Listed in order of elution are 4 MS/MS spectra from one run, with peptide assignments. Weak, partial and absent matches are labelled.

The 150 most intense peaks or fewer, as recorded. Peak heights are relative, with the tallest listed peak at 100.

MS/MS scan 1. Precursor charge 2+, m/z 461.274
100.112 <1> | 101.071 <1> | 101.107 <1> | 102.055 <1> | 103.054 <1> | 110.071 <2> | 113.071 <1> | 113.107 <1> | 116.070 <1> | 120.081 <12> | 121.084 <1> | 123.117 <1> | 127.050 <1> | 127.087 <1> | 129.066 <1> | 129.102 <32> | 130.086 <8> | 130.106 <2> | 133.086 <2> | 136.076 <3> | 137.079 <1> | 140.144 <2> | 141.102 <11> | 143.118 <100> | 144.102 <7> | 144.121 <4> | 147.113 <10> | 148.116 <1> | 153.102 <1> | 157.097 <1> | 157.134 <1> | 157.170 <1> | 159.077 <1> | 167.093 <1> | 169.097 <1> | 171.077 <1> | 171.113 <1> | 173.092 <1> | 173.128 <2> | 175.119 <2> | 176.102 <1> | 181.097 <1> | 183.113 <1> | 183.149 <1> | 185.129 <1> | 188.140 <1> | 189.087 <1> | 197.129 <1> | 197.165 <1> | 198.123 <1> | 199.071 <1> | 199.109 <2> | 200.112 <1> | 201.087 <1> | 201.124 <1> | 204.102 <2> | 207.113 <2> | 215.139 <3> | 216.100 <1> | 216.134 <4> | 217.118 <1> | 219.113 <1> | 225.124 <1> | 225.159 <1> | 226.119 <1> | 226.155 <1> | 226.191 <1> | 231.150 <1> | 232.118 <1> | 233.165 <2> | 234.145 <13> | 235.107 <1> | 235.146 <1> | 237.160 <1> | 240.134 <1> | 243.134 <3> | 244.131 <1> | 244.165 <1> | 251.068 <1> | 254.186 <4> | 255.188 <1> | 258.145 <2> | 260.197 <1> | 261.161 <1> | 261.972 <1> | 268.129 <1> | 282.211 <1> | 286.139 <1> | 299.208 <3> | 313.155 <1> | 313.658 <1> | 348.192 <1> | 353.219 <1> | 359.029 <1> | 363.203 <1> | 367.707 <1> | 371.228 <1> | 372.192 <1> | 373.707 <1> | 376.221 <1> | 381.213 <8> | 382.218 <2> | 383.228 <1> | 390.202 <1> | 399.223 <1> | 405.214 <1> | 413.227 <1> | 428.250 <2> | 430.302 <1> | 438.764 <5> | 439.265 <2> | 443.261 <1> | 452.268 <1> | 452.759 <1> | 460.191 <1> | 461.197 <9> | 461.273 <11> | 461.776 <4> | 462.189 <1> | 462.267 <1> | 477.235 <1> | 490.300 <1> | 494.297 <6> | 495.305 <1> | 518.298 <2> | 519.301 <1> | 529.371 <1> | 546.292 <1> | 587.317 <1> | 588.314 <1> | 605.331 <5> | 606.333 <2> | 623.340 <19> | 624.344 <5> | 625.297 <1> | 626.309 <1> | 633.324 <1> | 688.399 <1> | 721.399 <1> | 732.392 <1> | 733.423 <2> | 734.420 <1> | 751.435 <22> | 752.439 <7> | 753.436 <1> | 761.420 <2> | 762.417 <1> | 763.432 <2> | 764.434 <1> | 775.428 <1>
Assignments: 147.11: y1 | 234.15: y2 | 381.21: y3 | 494.30: y4 | 623.34: y5 | 751.44: y6 | 376.22: y6++ | 171.11: b1 | 299.21: b2 | 428.25: b3 | 688.40: b5 | 775.43: b6 | 129.10: y1-H2O | 130.09: y1-NH3 | 216.13: y2-H2O | 217.12: y2-NH3 | 363.20: y3-H2O | 605.33: y5-H2O | 733.42: y6-H2O | 367.71: y6-NH3++ | 143.12: a1 | 452.27: prec-H2O++ | 452.76: prec-NH3++ | 461.27: prec++ | 207.11: internal-FS-CO | 215.14: internal-EL-CO | 225.12: internal-EL-H2O | 233.17: internal-LF-CO | 235.11: internal-FS | 240.13: internal-KE-H2O | 243.13: internal-EL | 258.15: internal-KE | 261.16: internal-LF | 348.19: internal-LFS | 353.22: internal-KEL-H2O | 371.23: internal-KEL | 372.19: internal-ELF-H2O | 390.20: internal-ELF | 477.24: internal-ELFS | 518.30: internal-KELF | 101.11: imm(K) | 102.06: imm(E) | 120.08: imm(F) | 121.08: imm(F) iso1 | 130.11: y1-H2O iso1 | 144.12: a1 iso1 | 148.12: y1 iso1 | 235.15: y2 iso1 | 382.22: y3 iso1 | 461.78: prec++ iso1 | 495.31: y4 iso1 | 519.30: internal-KELF iso1 | 606.33: y5-H2O iso1 | 624.34: y5 iso1 | 734.42: y6-H2O iso1 | 752.44: y6 iso1 | 753.44: y6 iso2
Hits: {"[+57.0215]-IKELFSK": 0.90}

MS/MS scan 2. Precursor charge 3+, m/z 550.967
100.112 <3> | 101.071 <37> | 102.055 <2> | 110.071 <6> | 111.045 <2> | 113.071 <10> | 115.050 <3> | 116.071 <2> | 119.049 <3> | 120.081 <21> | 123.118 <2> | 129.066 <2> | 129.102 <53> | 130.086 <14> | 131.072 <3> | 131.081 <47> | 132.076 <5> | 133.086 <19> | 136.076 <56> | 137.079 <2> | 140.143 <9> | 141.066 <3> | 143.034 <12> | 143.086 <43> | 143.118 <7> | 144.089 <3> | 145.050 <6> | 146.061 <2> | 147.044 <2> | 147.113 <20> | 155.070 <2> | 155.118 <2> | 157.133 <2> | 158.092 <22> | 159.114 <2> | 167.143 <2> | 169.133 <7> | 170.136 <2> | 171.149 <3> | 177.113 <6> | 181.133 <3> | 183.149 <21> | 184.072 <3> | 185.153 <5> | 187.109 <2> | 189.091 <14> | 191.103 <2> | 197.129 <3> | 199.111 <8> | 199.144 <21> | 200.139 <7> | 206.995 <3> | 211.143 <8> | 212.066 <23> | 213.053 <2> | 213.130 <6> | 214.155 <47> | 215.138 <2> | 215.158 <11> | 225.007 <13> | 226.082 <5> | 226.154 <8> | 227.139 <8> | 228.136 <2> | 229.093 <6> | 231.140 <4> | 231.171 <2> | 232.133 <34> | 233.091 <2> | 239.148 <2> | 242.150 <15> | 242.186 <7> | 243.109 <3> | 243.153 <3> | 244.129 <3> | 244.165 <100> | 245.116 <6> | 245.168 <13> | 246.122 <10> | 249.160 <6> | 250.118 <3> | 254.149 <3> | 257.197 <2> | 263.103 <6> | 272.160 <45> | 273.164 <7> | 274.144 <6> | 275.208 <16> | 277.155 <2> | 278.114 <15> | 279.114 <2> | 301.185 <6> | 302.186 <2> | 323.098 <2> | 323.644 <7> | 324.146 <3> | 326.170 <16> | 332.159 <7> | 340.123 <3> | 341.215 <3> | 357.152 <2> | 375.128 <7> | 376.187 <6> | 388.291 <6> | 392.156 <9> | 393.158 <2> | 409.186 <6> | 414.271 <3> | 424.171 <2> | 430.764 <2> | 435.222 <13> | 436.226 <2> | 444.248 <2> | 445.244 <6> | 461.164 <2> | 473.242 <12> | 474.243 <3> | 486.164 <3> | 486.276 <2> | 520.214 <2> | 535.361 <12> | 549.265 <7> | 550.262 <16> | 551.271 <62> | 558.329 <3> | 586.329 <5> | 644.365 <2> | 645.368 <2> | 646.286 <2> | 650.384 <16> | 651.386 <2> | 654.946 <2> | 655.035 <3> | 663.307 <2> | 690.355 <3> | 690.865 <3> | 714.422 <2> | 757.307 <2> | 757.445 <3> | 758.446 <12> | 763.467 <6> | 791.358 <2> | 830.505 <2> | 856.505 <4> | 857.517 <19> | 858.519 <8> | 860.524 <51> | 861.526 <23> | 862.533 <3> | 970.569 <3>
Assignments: 147.11: y1 | 275.21: y2 | 388.29: y3 | 535.36: y4 | 650.38: y5 | 763.47: y6 | 860.52: y7 | 430.76: y7++ | 272.16: b2 | 435.22: b3 | 549.27: b4 | 663.31: b5 | 791.36: b6 | 129.10: y1-H2O | 130.09: y1-NH3 | 257.20: y2-H2O | 970.57: y8-H2O | 486.28: y8-NH3++ | 254.15: b2-H2O | 646.29: b5-NH3 | 131.08: a1 | 244.17: a2 | 326.17: internal-PID | 357.15: internal-NNQ | 376.19: internal-IDF | 392.16: internal-YNN | 520.21: internal-YNNQ | 101.07: imm(Q) | 120.08: imm(F) | 136.08: imm(Y) | 137.08: imm(Y) iso1 | 245.17: a2 iso1 | 273.16: b2 iso1 | 393.16: internal-YNN iso1 | 436.23: b3 iso1 | 651.39: y5 iso1 | 861.53: y7 iso1 | 862.53: y7 iso2
Hits: {"[+57.0215]-TLYNNQPIDFLKK": 0.70}

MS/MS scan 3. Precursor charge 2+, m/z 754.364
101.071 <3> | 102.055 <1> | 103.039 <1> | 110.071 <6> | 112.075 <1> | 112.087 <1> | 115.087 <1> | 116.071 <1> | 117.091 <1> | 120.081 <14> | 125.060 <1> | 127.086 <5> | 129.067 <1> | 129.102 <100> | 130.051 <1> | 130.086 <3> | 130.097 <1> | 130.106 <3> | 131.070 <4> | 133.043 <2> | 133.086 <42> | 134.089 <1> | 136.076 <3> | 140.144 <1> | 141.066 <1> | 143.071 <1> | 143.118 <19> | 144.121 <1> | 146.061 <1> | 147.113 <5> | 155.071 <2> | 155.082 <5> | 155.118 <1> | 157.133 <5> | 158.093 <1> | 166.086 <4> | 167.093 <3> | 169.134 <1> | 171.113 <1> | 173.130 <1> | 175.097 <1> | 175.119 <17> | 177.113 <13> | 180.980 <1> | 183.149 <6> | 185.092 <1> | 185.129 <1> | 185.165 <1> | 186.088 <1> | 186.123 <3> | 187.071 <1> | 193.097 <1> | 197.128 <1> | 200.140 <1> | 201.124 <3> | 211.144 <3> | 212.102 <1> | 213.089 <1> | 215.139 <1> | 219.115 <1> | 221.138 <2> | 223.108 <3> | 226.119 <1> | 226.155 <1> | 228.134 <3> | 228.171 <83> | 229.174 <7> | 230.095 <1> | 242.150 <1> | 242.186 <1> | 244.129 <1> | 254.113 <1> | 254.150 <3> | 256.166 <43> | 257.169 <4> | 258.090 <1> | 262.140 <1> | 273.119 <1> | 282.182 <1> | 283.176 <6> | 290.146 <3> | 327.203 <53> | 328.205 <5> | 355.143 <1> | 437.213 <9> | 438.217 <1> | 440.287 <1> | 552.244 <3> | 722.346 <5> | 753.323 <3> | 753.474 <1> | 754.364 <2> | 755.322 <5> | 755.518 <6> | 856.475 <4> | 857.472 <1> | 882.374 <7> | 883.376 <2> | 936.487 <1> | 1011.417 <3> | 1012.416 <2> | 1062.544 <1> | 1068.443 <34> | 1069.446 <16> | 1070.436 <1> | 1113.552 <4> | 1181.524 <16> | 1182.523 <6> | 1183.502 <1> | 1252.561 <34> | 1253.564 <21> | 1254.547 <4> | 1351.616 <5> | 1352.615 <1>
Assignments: 175.12: y1 | 290.15: y2 | 437.21: y3 | 552.24: y4 | 722.35: y6 | 882.37: y7 | 1011.42: y8 | 1068.44: y9 | 1181.52: y10 | 1252.56: y11 | 256.17: b2 | 327.20: b3 | 440.29: b4 | 158.09: y1-NH3 | 273.12: y2-NH3 | 129.10: a1 | 228.17: a2 | 754.36: prec++ | 143.12: internal-VA-CO | 157.13: internal-AI-CO | 171.11: internal-VA | 185.13: internal-AI | 187.07: internal-GE | 242.15: internal-AIG | 102.06: imm(E) | 112.09: imm(R-NH3) | 120.08: imm(F) | 133.04: imm(C(cam)) | 144.12: internal-VA-CO iso1 | 229.17: a2 iso1 | 257.17: b2 iso1 | 328.21: b3 iso1 | 438.22: y3 iso1 | 883.38: y7 iso1 | 1012.42: y8 iso1 | 1069.45: y9 iso1 | 1182.52: y10 iso1 | 1253.56: y11 iso1
Hits: {"[+57.0215]-VVAIGEC[+57.0215]GLDFDR": 0.75}

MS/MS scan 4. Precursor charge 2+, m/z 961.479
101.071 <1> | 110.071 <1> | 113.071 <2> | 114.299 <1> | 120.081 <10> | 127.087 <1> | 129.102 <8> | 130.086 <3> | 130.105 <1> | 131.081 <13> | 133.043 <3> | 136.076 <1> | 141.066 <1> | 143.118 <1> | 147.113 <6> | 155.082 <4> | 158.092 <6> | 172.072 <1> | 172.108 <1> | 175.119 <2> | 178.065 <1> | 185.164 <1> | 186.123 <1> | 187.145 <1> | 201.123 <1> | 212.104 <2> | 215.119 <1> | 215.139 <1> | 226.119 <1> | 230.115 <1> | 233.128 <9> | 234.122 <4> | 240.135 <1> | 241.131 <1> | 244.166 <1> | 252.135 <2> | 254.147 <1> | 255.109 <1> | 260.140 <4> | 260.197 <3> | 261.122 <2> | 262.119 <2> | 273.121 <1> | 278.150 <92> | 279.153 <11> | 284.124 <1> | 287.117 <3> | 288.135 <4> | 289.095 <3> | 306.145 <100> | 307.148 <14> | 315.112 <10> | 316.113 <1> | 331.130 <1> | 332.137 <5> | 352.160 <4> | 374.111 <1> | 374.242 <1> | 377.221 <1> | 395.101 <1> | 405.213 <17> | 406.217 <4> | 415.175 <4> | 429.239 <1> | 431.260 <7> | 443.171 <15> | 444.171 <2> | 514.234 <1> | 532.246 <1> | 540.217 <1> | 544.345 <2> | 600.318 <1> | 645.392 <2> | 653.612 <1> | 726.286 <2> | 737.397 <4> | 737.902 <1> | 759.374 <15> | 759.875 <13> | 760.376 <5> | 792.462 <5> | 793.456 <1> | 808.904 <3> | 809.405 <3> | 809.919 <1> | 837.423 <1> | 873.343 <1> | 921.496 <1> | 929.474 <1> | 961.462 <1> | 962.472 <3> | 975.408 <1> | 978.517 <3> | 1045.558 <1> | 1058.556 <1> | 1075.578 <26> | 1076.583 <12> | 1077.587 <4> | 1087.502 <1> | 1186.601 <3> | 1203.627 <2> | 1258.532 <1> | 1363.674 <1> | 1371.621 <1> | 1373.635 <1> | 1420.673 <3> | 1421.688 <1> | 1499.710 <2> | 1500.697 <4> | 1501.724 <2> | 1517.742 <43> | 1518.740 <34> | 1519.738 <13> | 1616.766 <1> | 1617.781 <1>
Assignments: -
Hits: unidentified

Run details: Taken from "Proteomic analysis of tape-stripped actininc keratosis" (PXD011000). Organism: Homo sapiens. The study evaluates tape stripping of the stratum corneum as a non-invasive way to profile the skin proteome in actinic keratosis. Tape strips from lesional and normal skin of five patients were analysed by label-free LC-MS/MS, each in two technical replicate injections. Recorded for this sample: material: skin stratum corneum (tape strip); clinical group: actinic keratosis lesion. Proteins were cut into peptides with trypsin. Run on Q Exactive, fragmented with HCD.